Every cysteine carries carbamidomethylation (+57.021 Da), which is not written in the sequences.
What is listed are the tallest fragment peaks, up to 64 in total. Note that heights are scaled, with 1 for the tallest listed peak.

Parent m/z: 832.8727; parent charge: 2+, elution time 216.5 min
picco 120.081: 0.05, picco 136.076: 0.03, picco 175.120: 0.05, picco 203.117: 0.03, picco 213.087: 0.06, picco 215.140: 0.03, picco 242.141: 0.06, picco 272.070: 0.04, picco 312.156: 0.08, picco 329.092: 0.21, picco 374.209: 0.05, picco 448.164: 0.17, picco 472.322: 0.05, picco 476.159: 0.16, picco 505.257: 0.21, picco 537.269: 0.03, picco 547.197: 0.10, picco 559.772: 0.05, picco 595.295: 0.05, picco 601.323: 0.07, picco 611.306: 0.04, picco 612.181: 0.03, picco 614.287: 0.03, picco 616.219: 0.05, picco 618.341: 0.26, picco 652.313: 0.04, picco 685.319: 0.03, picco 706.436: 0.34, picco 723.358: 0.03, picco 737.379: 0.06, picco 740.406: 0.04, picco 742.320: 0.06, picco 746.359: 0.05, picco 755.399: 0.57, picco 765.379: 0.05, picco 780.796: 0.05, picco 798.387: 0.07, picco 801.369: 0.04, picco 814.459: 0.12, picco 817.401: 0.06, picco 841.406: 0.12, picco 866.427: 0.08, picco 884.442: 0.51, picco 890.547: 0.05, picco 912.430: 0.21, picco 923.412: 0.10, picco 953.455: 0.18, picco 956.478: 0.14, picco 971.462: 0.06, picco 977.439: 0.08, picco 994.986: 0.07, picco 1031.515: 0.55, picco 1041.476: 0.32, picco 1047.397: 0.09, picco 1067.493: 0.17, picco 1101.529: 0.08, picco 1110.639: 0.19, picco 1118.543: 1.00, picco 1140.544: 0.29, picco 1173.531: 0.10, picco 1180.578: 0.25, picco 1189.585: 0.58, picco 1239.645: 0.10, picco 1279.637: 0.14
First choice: [-17.0265]-QCGFASFEHLMQAR [secure]
Mods: cyclisation to pyroglutamate on the N-terminus; Elemental formula: C72H105N21O21S2; Monoisotopic mass: 1663.7235 Da; Precursor error: +4.4 ppm; Intensity explained: 53%; Species: Toxoplasma gondii; Stretches of unproven order: Q1-C2, M11-A13
Peak labels: 120.081 (Imm-F), 175.120 (y1), 272.070 (b2), 329.092 (b3), 448.164 (a4), 476.159 (b4), 505.257 (y4), 547.197 (b5), 559.772 (y9(2+)), 595.295 (y10(2+)), 616.219 (b6-H2O), 618.341 (y5), 755.399 (y6), 866.427 (y7-H2O), 884.442 (y7), 1031.515 (y8), 1047.397 (b9), 1118.543 (y9), 1189.585 (y10)

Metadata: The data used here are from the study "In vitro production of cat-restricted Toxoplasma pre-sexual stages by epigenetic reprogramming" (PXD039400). The study's record names Homo sapiens and Toxoplasma gondii RH. Infected human fibroblasts were lysed in cell lysis buffer. Proteins were stacked on a NuPAGE gel and digested in-gel with trypsin. NanoLC-MS/MS used a 200 cm µPAC column, a 360-min gradient and a Q Exactive HF. Sample details: strain: RH AP2XII-1 mAID / AP2XI-2 mAID; material: infected human foreskin fibroblast cells; genotype: AP2XII-1 and AP2XI-2 conditional double knockdown (auxin-inducible degron); treatment: indole-3-acetic acid (AP2 depletion); time: 48 h; medium: DMEM with 10% fetal bovine serum. The proteins were cleaved with trypsin. The peptides were measured on Q Exactive HF.